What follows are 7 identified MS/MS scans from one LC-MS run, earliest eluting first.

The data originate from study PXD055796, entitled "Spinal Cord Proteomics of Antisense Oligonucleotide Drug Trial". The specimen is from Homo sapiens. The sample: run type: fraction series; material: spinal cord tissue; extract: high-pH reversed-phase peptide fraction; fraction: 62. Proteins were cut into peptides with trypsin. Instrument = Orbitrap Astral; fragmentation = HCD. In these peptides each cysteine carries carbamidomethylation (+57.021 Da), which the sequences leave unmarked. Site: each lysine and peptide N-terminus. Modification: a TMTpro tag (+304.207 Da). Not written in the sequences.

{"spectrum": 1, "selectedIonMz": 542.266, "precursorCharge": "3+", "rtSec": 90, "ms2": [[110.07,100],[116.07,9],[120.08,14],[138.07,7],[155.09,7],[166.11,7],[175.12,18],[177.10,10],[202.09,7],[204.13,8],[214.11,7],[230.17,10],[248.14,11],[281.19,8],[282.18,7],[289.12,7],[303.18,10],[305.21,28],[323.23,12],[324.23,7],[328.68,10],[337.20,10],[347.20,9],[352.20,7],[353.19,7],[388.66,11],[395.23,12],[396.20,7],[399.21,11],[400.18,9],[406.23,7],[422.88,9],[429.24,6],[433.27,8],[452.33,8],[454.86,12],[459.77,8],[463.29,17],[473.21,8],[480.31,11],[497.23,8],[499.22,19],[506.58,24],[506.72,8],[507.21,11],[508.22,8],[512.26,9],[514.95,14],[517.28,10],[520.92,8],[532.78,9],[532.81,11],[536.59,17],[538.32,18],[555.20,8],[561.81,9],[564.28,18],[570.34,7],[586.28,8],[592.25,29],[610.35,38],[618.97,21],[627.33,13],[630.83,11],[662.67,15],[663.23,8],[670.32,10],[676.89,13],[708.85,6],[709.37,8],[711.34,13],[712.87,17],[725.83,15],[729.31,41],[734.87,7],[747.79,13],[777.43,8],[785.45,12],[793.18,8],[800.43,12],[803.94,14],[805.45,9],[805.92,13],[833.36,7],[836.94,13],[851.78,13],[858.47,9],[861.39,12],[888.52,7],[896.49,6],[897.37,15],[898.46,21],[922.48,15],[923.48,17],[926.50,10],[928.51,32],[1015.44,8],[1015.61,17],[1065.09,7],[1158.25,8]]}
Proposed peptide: TGFTGQHCEQR, almost certain, 98%
PTMs: only the fixed ones
Formula: C61[13C]7H106N20[15N]2O22S
Protein match: Multiple epidermal growth factor-like domains protein 11 (MEGF11, A6BM72)
Protein's organism: Homo sapiens
Fragment annotation: 175.12 y1+, 303.18 y2+, 592.25 y4+, 729.31 y5+, 1015.44 y8+, 508.22 y8++, 463.29 b2+, 610.35 b3+, 896.49 b6+, 517.28 b7++, 725.83 b10++, 897.37 y7-NH3+, 499.22 y8-H2O++, 536.59 p-NH3+++, 555.20 int QHCE, 110.07 imm. H, 120.08 imm. F, 305.21 tag ion

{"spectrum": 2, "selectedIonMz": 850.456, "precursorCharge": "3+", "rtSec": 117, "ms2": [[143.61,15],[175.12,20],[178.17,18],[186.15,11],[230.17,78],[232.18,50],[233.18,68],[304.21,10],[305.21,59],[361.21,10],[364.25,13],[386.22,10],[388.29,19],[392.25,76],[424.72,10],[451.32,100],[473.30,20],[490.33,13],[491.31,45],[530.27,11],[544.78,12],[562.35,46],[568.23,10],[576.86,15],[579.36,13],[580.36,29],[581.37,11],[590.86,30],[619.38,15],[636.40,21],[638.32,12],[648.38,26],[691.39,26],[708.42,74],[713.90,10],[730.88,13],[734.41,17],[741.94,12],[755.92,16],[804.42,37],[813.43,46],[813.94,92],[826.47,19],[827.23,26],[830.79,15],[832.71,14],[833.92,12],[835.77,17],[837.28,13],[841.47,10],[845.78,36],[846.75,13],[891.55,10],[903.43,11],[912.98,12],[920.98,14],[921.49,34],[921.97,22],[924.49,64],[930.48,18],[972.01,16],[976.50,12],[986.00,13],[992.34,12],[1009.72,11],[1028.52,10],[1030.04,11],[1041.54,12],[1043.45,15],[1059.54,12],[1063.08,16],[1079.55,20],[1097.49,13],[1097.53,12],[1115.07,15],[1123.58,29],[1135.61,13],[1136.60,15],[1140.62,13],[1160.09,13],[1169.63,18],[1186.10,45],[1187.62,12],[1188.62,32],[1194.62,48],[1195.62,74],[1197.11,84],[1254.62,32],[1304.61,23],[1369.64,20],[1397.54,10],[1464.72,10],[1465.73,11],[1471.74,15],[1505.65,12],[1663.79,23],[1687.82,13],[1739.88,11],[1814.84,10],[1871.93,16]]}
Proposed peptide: SVAGKEDNTDTDQEK, almost certain, 99%
PTMs: only the fixed ones
Formula: C88[13C]21H180N22[15N]6O40
Protein match: Kinesin-like protein KIF21A (KIF21A, Q7Z4S6)
Protein's organism: Homo sapiens
Fragment annotation: 451.32 y1+, 580.36 y2+, 708.42 y3+, 924.49 y5+, 1254.62 y8+, 1369.64 y9+, 1030.04 y13++, 1079.55 y14++, 392.25 b1+, 491.31 b2+, 562.35 b3+, 619.38 b4+, 590.86 b6++, 648.38 b7++, 755.92 b9++, 813.43 b10++, 921.49 b12++, 691.39 y3-NH3+, 986.00 y12-NH3++, 473.30 b2-H2O+, 804.42 b10-H2O++, 976.50 b13-H2O++, 364.25 a1+, 305.21 tag ion

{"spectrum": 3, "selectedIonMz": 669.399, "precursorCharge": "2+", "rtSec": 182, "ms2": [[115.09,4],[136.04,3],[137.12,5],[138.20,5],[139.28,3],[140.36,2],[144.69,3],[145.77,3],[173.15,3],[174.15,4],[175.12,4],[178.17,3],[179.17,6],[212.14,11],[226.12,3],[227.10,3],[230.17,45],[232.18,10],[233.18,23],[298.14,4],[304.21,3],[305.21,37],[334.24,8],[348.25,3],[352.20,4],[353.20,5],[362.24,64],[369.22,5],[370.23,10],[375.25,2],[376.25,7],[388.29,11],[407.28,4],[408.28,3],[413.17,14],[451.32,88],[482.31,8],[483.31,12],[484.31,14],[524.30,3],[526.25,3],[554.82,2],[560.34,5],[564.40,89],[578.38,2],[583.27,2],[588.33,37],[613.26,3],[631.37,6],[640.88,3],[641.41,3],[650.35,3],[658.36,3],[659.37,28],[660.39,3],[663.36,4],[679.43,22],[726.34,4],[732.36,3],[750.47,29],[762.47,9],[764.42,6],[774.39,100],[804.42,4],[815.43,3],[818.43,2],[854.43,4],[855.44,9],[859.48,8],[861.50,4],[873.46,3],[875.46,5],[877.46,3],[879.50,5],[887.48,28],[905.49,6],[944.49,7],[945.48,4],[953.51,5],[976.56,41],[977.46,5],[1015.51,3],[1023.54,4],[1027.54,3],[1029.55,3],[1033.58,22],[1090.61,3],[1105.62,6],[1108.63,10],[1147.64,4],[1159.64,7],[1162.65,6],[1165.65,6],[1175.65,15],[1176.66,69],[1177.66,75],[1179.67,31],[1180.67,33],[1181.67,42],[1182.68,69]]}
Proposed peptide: GPEADIK, almost certain, 99%
PTMs: only the fixed ones
Formula: C47[13C]14H102N10[15N]4O18
Protein match: Neuroblast differentiation-associated protein AHNAK (AHNAK, Q09666)
Protein's organism: Homo sapiens
Fragment annotation: 451.32 y1+, 564.40 y2+, 679.43 y3+, 750.47 y4+, 879.50 y5+, 976.56 y6+, 362.24 b1+, 588.33 b3+, 659.37 b4+, 774.39 b5+, 887.48 b6+, 861.50 y5-H2O+, 334.24 a1+, 560.34 a3+, 631.37 a4+, 859.48 a6+, 660.39 p-H2O++, 227.10 int PE, 298.14 int PEA, 413.17 int PEAD, 526.25 int PEADI, 305.21 tag ion

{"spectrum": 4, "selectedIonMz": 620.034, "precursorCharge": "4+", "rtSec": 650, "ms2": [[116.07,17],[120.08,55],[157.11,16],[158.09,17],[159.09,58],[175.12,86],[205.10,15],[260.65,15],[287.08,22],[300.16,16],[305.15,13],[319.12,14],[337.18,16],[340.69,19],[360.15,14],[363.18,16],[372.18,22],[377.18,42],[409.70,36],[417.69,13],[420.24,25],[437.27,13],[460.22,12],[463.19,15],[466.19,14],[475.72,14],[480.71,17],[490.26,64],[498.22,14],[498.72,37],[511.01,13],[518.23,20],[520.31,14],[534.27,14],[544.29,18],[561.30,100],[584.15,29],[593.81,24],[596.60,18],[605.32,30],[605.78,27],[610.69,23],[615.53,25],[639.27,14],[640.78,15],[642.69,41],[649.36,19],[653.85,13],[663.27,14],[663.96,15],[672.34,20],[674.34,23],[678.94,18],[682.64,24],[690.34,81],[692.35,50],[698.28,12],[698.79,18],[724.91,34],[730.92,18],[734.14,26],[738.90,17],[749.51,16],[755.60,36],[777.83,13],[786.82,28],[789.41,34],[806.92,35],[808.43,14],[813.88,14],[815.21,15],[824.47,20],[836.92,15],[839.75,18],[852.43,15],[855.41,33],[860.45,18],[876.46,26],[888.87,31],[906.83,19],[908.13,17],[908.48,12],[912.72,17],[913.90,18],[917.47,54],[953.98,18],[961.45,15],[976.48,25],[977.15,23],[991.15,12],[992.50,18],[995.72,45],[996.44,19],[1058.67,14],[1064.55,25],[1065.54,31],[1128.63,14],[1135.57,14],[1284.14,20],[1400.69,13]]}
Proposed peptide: DQGSCGSCWAFGAVEAISDR, almost certain, 99%
PTMs: only the fixed ones
Formula: C97[13C]7H158N28[15N]2O36S2
Protein match: Cathepsin B (CTSB, P07858)
Protein's organism: Homo sapiens
Fragment annotation: 175.12 y1+, 377.18 y3+, 490.26 y4+, 561.30 y5+, 690.34 y6+, 789.41 y7+, 860.45 y8+, 917.47 y9+, 1064.55 y10+, 1135.57 y11+, 420.24 b1+, 605.32 b3+, 692.35 b4+, 996.44 b7+, 157.11 y1-H2O+, 158.09 y1-NH3+, 360.15 y3-NH3+, 674.34 b4-H2O+, 520.31 a2+, 615.53 p-H2O++++, 300.16 int AVE, 120.08 imm. F, 159.09 imm. W, 1065.54 y10+ M+1

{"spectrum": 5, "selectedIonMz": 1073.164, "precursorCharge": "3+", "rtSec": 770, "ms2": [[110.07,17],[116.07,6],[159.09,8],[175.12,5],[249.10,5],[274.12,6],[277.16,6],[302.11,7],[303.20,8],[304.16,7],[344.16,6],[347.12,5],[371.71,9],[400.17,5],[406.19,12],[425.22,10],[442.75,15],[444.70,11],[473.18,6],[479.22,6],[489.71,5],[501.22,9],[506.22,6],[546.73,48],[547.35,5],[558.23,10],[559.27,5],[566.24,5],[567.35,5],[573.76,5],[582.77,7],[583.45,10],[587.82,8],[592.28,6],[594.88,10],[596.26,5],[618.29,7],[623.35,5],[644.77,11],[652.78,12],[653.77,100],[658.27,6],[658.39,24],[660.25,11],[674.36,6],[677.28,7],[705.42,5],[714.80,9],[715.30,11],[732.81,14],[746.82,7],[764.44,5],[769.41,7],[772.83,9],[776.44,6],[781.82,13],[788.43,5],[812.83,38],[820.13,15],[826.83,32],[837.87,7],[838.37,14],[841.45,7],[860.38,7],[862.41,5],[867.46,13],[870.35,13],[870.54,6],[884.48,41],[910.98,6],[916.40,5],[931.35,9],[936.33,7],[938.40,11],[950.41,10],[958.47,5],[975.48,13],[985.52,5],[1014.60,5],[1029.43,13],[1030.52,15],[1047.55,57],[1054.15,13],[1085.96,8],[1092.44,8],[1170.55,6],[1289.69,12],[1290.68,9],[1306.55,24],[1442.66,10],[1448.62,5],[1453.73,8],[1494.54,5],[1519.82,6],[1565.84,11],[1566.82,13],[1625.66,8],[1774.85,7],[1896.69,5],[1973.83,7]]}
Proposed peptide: THCDCNVDWCLYEIYPELQIER, almost certain, 99%
PTMs: only the fixed ones
Formula: C134[13C]7H210N34[15N]2O44S3
Protein match: Amyloid beta A4 precursor protein-binding family B member 1-interacting protein (APBB1IP, Q7Z5R6)
Protein's organism: Homo sapiens
Fragment annotation: 175.12 y1+, 304.16 y2+, 658.39 y5+, 884.48 y7+, 442.75 y7++, 1047.55 y8+, 1289.69 y10+, 1565.84 y12+, 489.71 b5++, 1092.44 b6+, 546.73 b6++, 596.26 b7++, 1306.55 b8+, 653.77 b8++, 746.82 b9++, 826.83 b10++, 1029.43 b13++, 1085.96 b14++, 769.41 y6-H2O+, 867.46 y7-NH3+, 1030.52 y8-NH3+, 644.77 b8-H2O++, 274.12 int CL, 277.16 int LY, 302.11 int DW, 347.12 int WC, 406.19 int LYE, 110.07 imm. H, 159.09 imm. W

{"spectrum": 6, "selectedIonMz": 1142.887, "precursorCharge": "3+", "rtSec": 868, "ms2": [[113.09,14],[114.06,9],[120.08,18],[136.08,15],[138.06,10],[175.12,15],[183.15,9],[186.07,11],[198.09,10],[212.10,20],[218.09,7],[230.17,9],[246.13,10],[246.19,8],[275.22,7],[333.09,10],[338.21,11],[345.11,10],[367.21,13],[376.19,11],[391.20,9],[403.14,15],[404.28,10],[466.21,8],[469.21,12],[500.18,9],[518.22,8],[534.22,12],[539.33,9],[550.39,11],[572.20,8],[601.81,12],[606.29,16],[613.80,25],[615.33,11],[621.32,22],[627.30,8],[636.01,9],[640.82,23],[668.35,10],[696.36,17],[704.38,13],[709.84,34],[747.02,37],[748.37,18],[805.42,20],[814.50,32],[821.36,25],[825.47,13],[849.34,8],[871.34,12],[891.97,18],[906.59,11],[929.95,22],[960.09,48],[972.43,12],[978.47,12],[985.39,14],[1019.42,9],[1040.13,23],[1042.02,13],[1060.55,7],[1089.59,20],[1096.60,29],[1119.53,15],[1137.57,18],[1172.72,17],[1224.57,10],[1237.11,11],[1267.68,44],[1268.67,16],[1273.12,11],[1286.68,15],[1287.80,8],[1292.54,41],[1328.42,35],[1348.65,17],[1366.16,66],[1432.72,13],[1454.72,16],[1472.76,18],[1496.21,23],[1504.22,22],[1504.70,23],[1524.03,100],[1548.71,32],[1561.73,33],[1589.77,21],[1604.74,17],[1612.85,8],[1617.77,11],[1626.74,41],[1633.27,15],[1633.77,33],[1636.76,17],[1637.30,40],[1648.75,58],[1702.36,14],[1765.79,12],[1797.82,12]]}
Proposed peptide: DFEVCYPEEPLRDWPEISLLTENDR, highly likely, 90%
PTMs: only the fixed ones
Formula: C146[13C]7H229N35[15N]2O50S
Protein match: Inactive ubiquitin thioesterase OTULINL (OTULINL, Q9NUU6)
Protein's organism: Homo sapiens
Fragment annotation: 175.12 y1+, 1060.55 y9+, 1286.68 y11+, 1472.76 y12+, 1042.02 y17++, 1366.16 y22++, 1504.22 y24++, 696.36 b3+, 1119.53 b15++, 1626.74 b24++, 1268.67 y11-H2O+, 1454.72 y12-H2O+, 1617.77 b24-H2O++, 668.35 a3+, 120.08 imm. F, 136.08 imm. Y

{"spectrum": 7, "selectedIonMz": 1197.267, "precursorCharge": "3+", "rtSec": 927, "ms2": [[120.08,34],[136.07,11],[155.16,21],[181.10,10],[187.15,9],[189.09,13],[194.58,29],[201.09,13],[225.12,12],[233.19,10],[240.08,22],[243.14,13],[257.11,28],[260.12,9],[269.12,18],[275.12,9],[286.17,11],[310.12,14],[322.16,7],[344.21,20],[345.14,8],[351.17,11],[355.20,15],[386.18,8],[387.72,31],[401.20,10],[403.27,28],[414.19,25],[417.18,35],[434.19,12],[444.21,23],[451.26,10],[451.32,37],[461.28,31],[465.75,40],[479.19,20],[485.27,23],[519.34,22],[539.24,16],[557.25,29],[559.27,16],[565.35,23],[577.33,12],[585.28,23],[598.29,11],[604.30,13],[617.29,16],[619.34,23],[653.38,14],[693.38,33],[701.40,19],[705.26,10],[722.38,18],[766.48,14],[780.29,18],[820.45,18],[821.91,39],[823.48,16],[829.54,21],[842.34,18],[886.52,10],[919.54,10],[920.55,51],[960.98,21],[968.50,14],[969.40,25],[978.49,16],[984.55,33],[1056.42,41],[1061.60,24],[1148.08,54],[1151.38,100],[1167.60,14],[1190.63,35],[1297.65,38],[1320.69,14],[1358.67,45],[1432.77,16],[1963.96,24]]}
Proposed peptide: QSGGSVGALEELENAFSLAEESCPGISDK, highly likely, 90%
PTMs: only the fixed ones
Formula: C140[13C]14H247N35[15N]4O56S
Protein match: Serine/threonine-protein kinase 25 (STK25, O00506)
Protein's organism: Homo sapiens
Fragment annotation: 451.32 y1+, 653.38 y3+, 823.48 y5+, 920.55 y6+, 1167.60 y8+, 577.33 b3+, 820.45 b6+, 1061.60 b9+, 1190.63 b10+, 1432.77 b12+, 1963.96 b17-NH3+, 120.08 imm. F